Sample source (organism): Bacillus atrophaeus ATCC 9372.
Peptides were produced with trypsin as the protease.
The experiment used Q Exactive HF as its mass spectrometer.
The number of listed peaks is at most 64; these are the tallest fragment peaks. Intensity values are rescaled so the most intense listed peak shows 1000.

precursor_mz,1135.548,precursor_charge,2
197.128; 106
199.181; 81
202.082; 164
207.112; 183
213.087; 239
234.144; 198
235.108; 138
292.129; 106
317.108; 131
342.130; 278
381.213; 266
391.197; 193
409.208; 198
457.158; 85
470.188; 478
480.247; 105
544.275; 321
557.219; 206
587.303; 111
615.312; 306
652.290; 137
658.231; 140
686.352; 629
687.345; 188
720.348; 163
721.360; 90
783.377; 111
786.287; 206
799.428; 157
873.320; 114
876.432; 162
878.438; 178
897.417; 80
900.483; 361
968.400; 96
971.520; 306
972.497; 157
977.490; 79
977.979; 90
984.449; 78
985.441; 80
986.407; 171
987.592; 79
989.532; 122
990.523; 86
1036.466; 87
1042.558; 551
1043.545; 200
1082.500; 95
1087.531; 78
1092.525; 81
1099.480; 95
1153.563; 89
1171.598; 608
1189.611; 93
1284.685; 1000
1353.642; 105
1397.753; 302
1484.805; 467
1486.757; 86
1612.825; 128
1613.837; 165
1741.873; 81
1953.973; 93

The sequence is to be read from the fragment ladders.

The precursor ion (m/z 1135.548, charge 2+) has a neutral mass of 2269.081 Da.

From a start of water plus a proton (19.018), the y ions read from the C-terminal end:
y2 234.144: +215.126 = a gap, perhaps K + S
y3 381.213: +147.069 = F
y4 544.275: +163.062 = Y
y5 615.312: +71.037 = A
y6 686.352: +71.040 = A
y7 799.428: +113.076 = L/I
y8 900.483: +101.055 = T
y9 971.520: +71.037 = A
y10 1042.558: +71.038 = A
y11 1171.598: +129.040 = E
y12 1284.685: +113.087 = L/I
y13 1397.753: +113.068 = L/I
y14 1484.805: +87.052 = S
y ion 1953.973: +469.168 = an open gap
Last y -> MH+ (whole peptide): 316.12 = a gap, perhaps C(+57.02) + R

b series from the N-terminal end, starting value H+ (1.007):
b2 202.082: +201.075 = a gap, perhaps N + S
b3 317.108: +115.026 = D
b ion 658.231: +341.123 = an open gap
b ion 786.287: +128.056 = Q
b ion 873.320: +87.033 = S
b ion 986.407: +113.087 = L/I
b ion 1099.480: +113.073 = L/I

From these steps alone: <201.075>D<341.123>QSLLEAATLAAYF<215.126>. I and L are not distinguished.

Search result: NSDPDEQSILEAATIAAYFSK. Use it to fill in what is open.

- NS: calculated 201.075, observed 201.075
- PDE: calculated 341.122, observed 341.123
- SK: calculated 215.127, observed 215.126
Calculated mass 2269.075 Da; observed 2269.081 Da.

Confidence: very strong
Ions assigned: 234.144 -> y2, 381.213 -> y3, 544.275 -> y4, 615.312 -> y5, 686.352 -> y6, 799.428 -> y7, 900.483 -> y8, 971.520 -> y9, 1042.558 -> y10, 1171.598 -> y11, 1284.685 -> y12, 1397.753 -> y13, 1484.805 -> y14, 1953.973 -> y18, 977.490 -> y18^2, 202.082 -> b2, 317.108 -> b3, 658.231 -> b6, 786.287 -> b7, 873.320 -> b8, 986.407 -> b9, 1099.480 -> b10, 968.400 -> b9-18, 207.112 -> int AY-28, 213.087 -> int DP, 235.108 -> int AY, 342.130 -> int PDE, 457.158 -> int DPDE, 470.188 -> int PDEQ, 557.219 -> int PDEQS